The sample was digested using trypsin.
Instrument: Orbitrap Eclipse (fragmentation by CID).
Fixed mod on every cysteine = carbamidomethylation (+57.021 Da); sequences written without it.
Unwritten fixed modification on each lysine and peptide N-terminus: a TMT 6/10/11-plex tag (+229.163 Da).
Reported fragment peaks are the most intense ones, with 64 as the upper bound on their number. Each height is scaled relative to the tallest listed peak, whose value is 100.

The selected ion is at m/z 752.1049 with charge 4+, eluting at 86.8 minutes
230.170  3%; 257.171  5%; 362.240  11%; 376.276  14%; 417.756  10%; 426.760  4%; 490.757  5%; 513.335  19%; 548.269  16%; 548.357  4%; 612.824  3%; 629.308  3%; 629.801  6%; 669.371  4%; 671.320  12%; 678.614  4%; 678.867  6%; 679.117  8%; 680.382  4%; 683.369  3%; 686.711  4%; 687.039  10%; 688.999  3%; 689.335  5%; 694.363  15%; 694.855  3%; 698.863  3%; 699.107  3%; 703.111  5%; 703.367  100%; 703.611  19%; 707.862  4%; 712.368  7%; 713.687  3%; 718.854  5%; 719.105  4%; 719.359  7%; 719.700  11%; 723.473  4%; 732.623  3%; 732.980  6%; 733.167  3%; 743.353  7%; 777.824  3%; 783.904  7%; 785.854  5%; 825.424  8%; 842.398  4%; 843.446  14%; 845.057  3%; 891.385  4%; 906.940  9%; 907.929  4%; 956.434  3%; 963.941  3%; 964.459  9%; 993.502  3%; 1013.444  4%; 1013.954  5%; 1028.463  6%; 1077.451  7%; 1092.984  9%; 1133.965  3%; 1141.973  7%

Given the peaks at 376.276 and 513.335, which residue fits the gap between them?
A difference of 137.059 is observed; it matches histidine (H), residue mass 137.059.

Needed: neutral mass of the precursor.
From (m/z − 1.00728) × 4 we get 3004.390 Da.

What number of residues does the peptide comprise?
Residue count: 20.

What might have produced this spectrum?
  SVYTYHDYT[Phospho]DNLENEEPIHK (confidence 99%)

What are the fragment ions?
y2	513.335
b7++	548.269
y1	376.276
b5	843.446
b9-H3PO4++	671.320
y4++	362.240
y5-H2O++	417.756
b16-H3PO4++	1092.984
y14-H3PO4++	964.459
y11++	783.904
b15++	1077.451
b16++	1141.973
b8++	629.801
b15-H3PO4++	1028.463
y2++	257.171
b6++	490.757
b11-H3PO4++	785.854
y4	723.473
b12-H3PO4++	842.398
b4	680.382
y5++	426.760
y9++	669.371
b12++	891.385
y8++	612.824
b10++	777.824
b14-H3PO4++	963.941
cleaved tag	230.170

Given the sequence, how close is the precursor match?
Theoretical m/z = 752.1047, thus error = +0.2 ppm.

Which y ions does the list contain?
y1, y2, y4, y5, y8, y9 and y11.

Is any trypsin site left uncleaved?
Zero.